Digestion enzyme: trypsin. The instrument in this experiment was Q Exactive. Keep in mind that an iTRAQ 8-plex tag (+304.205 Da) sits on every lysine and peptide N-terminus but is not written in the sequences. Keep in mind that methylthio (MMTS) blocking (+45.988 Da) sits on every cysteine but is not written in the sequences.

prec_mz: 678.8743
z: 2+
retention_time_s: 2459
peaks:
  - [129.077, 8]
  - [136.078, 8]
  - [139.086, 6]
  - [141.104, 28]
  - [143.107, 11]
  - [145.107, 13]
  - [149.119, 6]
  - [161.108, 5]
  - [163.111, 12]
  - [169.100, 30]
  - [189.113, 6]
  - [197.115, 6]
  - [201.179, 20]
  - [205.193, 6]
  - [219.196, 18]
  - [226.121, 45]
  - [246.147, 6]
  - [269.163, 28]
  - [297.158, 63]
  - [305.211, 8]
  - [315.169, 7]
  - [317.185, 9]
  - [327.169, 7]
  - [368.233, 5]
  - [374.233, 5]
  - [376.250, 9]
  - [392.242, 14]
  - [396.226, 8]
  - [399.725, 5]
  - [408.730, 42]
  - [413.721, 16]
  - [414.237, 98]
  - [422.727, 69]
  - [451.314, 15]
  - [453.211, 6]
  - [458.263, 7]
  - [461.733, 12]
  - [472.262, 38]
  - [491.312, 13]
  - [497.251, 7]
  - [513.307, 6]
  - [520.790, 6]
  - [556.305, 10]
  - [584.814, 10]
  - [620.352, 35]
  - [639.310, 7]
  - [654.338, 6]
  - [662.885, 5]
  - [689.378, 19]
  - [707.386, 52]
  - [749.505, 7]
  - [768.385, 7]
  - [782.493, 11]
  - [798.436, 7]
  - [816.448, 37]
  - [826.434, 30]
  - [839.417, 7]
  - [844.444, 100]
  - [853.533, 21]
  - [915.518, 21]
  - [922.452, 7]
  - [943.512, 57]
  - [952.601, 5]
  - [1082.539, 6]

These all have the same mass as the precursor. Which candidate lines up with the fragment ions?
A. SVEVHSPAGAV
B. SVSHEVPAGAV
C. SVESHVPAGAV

Option C. Matched b and y ion counts: 11 for A, 13 for B and 15 for C.

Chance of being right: 99%
Ion assignments: 246.147 is y3, 305.211 is tag ion, 317.185 is y4, 392.242 is b1, 413.721 is b5-H2O 2+, 414.237 is y5, 422.727 is b5 2+, 453.211 is internal VESH, 472.262 is b6 2+, 491.312 is b2, 513.307 is y6, 520.790 is b7 2+, 556.305 is b8 2+, 584.814 is b9 2+, 620.352 is b3, 689.378 is b4-H2O, 707.386 is b4, 816.448 is a5, 826.434 is b5-H2O, 844.444 is b5, 915.518 is a6, 943.512 is b6